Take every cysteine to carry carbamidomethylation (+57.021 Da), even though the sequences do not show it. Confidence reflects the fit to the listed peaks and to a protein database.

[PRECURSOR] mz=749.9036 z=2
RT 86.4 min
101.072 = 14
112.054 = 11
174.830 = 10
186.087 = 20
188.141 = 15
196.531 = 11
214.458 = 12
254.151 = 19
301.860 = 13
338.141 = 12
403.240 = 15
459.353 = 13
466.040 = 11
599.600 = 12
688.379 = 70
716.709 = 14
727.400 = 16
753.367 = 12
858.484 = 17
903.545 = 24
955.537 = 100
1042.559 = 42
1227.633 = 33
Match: ASIGQSPGLPSTTFK[+8.0142] - 90%
Mods: a heavy SILAC label on K15
Matched intensity: 64%
Backbone bonds with an ion: 6 of 14
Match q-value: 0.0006
Protein match: Regulation of nuclear pre-mRNA domain-containing protein 2 (RPRD2, Q5VT52)
Protein's organism: Homo sapiens
Observed mass: 1497.793 Da
Residues whose order the peaks leave open: A1-I3, G4-Q5, G8-L9, P10-T12, T13-K15
Fragment assignments: 101.072 Imm-Q; 186.087 internal GQ; 254.151 b3-H2O; 403.240 y3; 688.379 y6; 858.484 y8; 955.537 y9; 1042.559 y10; 1227.633 y12

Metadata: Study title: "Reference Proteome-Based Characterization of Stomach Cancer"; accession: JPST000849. In terms of species, the sample is from Homo sapiens. Gastric cancer cell lysates mixed with a heavy SILAC-labelled reference proteome, digested, peptides fractionated, and fractions analysed by LC-MS/MS on a Q Exactive. Recorded for this sample: strain: MKN-45; material: cells; health: stomach cancer; fraction: fraction 7. Digestion enzyme: trypsin. The fragmentation method was HCD, and the measurements were made on Q Exactive.